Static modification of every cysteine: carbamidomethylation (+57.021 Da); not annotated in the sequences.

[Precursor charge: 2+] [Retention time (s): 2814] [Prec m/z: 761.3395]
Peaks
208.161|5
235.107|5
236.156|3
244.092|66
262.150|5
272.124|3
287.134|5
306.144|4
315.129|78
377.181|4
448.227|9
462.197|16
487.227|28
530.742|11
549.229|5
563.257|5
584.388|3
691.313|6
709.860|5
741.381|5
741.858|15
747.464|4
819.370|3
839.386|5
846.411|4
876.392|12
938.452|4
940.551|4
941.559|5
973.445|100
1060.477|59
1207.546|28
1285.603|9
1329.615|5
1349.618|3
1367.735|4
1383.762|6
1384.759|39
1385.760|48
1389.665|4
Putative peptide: (+43.01)-EAAFSPGQQDWSR
Certainty: 0.99
Mods: carbamylation on the N-terminus; Formula: C65H92N20O23; Calculated monoisotopic mass: 1520.6644 Da; Mass error: +0.0 ppm; Protein's organism: Homo sapiens
Peak annotations: 235.107 [internal FS]; 244.092 [b2]; 262.150 [y2]; 287.134 [a3]; 306.144 [internal AFS]; 315.129 [b3]; 377.181 [internal AAFS]; 448.227 [y3]; 462.197 [b4]; 487.227 [y8 2+]; 530.742 [y9 2+]; 549.229 [b5]; 563.257 [y4]; 691.313 [y5]; 819.370 [y6]; 876.392 [y7]; 973.445 [y8]; 1060.477 [y9]; 1207.546 [y10]; 1349.618 [y12]

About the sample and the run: Sample origin: Homo sapiens. Conditions of this sample: strain: BT-474; material: cultured breast cancer cells; extract: full proteome, hydrophilic strong anion exchange fractionation; fraction: 12. Protease for the digest: trypsin. Fragmentation: HCD.